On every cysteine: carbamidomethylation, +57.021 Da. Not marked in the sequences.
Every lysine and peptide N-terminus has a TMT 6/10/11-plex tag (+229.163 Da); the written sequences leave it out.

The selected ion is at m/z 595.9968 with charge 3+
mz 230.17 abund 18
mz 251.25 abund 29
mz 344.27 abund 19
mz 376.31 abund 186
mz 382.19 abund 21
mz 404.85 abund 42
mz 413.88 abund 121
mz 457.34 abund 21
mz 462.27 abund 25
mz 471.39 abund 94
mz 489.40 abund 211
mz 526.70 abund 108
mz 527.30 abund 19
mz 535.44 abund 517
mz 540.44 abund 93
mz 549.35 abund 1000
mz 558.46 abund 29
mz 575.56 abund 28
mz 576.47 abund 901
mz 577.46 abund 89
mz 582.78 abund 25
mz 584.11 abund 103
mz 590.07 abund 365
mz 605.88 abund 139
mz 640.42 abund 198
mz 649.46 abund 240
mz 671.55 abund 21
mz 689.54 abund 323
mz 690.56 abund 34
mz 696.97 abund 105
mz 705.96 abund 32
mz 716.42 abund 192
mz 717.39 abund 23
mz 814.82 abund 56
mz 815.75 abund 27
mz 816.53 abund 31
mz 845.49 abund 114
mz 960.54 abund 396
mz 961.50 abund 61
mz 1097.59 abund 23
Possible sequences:
  NIGSDEDHLSLK - almost certain, 99%
Bonds covered: 9 of 11 | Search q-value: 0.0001 | Taxon: Homo sapiens | Observed mass: 1784.969 Da | Order taken from the database: G3-D5
Fragment assignments: 376.31 y1, 489.40 y2, 576.47 y3, 689.54 y4, 413.88 y5²⁺, 344.27 b1, 457.34 b2, 716.42 b5, 845.49 b6, 960.54 b7, 1097.59 b8, 549.35 b8²⁺, 605.88 b9²⁺, 649.46 b10²⁺, 705.96 b11²⁺, 558.46 y3-H2O, 671.55 y4-H2O, 462.27 y6-H2O²⁺, 540.44 b8-H2O²⁺, 640.42 b10-H2O²⁺, 696.97 b11-H2O²⁺, 471.39 y6²⁺ or y2-H2O, 590.07 p-H2O³⁺, 577.46 y3+i, 690.56 y4+i, 717.39 b5+i, 961.50 b7+i

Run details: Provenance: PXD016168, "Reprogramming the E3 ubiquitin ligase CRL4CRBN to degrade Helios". This one is from Homo sapiens. Recorded for this sample: run type: fraction series; strain: Jurkat; material: cells; health: T-cell acute lymphoblastic leukemia cell line; time: 4 hours; tmt channels: vehicle (DMSO) x3, ALV1 1 µM, ALV2 1 µM; fraction: 19. The digestion used trypsin. Measured on Orbitrap Fusion Lumos (CID). The fragment scans are low resolution (about ±0.5 m/z).